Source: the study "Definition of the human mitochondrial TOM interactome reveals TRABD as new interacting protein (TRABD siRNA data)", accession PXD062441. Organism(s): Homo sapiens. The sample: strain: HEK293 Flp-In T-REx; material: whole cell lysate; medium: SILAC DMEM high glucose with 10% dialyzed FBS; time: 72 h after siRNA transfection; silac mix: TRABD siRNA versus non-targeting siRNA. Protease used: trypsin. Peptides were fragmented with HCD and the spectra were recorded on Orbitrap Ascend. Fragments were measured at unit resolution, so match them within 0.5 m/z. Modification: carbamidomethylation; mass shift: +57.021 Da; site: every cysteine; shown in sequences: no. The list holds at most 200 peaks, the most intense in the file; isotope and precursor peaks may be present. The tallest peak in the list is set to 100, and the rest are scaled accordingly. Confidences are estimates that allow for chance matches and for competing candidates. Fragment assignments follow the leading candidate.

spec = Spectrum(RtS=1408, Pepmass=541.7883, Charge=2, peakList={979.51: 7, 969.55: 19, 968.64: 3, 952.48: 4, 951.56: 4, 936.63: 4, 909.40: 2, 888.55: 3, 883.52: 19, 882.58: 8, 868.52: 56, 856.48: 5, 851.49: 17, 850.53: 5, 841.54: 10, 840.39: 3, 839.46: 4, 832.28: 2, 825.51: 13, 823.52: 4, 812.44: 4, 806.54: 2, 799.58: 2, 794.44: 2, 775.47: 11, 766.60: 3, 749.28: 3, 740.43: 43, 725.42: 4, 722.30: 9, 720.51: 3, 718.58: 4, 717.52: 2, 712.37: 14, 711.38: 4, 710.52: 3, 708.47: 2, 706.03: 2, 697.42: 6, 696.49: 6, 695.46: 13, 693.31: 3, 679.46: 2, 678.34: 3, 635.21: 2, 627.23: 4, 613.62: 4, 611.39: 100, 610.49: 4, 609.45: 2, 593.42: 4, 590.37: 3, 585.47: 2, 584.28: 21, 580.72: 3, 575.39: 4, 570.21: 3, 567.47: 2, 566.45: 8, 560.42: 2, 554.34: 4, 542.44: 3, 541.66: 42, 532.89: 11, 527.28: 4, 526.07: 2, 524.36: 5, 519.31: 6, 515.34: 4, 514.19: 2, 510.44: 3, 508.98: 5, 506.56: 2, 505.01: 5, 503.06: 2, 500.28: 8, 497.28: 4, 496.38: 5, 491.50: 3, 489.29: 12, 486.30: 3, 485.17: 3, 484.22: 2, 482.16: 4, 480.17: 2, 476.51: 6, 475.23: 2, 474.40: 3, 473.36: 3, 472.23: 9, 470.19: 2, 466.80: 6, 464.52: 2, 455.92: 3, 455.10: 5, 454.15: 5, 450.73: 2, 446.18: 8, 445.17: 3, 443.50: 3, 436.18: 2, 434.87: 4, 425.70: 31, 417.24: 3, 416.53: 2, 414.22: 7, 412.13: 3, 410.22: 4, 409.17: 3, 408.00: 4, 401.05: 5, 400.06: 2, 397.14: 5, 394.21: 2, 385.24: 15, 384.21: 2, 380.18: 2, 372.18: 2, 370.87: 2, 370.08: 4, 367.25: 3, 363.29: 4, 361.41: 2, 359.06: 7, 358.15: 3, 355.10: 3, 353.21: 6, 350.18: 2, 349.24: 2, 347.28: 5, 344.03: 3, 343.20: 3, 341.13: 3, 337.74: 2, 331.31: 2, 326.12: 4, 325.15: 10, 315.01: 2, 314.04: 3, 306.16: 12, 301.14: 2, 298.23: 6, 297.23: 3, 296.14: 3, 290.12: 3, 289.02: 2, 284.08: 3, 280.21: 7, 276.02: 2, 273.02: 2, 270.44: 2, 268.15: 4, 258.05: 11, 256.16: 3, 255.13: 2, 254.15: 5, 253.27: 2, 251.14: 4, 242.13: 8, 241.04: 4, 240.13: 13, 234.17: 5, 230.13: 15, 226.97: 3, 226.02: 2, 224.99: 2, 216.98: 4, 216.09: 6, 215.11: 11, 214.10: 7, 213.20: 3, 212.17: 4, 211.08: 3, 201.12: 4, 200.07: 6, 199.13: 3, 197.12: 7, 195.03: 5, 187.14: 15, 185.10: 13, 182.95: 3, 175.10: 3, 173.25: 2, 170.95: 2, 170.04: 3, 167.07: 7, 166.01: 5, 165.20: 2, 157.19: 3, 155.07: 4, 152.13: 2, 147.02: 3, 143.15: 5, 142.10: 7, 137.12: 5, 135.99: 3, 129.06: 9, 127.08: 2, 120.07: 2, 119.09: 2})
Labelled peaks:
y1 185.10
y2 298.23
y3 385.24
y5 611.39
y5(2+) 306.16
y6 740.43
y7 868.52
y8 969.55
b2 215.11
b3 343.20
b4 472.23
y7-NH3 851.49
y8-H2O 951.56
b3-H2O 325.15
a2 187.14
precursor-H2O(2+) 532.89
b4 13C 473.36
Proposed sequence: LTQEPESIR[Label:13C(6)15N(4)] - very high
Modified residues: a heavy SILAC label on R9; Chemical formula: C39[13C]6H77N9[15N]4O17; Precursor mass error: -2.1 ppm; Share of listed intensity explained: 29%; From protein: Clathrin light chain B (CLTB, P09497); Location: 96-104; Species: Homo sapiens; Measured neutral mass: 1081.562 Da; Residues whose order the peaks leave open: P5-E6